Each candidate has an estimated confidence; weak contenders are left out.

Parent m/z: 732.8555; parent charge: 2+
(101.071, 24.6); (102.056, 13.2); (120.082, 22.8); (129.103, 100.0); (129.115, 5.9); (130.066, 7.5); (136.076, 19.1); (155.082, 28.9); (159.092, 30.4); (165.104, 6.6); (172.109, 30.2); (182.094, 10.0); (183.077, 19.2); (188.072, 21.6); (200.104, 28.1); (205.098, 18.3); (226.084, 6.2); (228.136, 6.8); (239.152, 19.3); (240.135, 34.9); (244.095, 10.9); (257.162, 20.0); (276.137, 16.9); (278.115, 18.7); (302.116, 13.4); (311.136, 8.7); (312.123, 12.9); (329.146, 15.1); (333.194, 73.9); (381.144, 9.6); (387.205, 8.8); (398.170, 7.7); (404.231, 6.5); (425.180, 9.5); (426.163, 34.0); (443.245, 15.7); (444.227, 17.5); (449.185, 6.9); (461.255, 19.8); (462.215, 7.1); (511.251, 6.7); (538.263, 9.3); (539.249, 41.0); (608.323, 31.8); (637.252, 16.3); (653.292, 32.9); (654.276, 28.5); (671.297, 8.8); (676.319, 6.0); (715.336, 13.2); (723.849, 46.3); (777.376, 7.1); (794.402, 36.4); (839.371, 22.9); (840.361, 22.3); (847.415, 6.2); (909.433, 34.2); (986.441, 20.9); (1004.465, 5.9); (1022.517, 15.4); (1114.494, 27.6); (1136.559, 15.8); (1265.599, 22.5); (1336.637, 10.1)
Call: QAENLDWFQKW
Probability correct: 0.99
Molecular formula: C69H93N17O19 | Theoretical neutral mass: 1463.6834 Da | Precursor mass error: +8.9 ppm | From protein: Acetyl-coenzyme A synthetase (acsA, A0A1M6ANU2) | Residues: 50-60
Fragment assignments:
- y1, 205.098
- y2, 333.194
- y3, 461.255
- y4, 608.323
- y5, 794.402
- y6, 909.433
- y7, 1022.517
- y8, 1136.559
- y9, 1265.599
- y10, 1336.637
- b2, 200.104
- b3, 329.146
- b6, 671.297
- b8, 1004.465
- y3-H2O, 443.245
- y3-NH3, 444.227
- y5-NH3, 777.376
- b2-H2O, 182.094
- b2-NH3, 183.077
- b3-H2O, 311.136
- b3-NH3, 312.123
- b4-H2O, 425.180
- b4-NH3, 426.163
- b5-H2O, 538.263
- b5-NH3, 539.249
- b6-H2O, 653.292
- b6-NH3, 654.276
- b7-H2O, 839.371
- b7-NH3, 840.361
- b8-H2O, 986.441
- b9-H2O, 1114.494
- a1, 101.071
- a2, 172.109
- precursor-H2O²⁺, 723.849
- EN-H2O internal, 226.084
- NL internal, 228.136
- EN internal, 244.095
- QK internal, 257.162
- FQ internal, 276.137
- DW internal, 302.116
- FQK internal, 404.231
- DWF internal, 449.185
- WFQ internal, 462.215
- E immonium, 102.056
- F immonium, 120.082
- W immonium, 159.092

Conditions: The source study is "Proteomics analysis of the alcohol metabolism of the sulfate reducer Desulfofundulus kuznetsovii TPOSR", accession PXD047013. The material is from Desulfofundulus sp. TPOSR. The sample: strain: TPOSR (DSM 110707); genome: GCF_011393055.1; material: cells; treatment: methanol (20 mM) as electron donor; time: mid-exponential phase. Enzyme used for proteolysis: trypsin. Mass spectrometer: Orbitrap Exploris 480. Fragmentation method: HCD.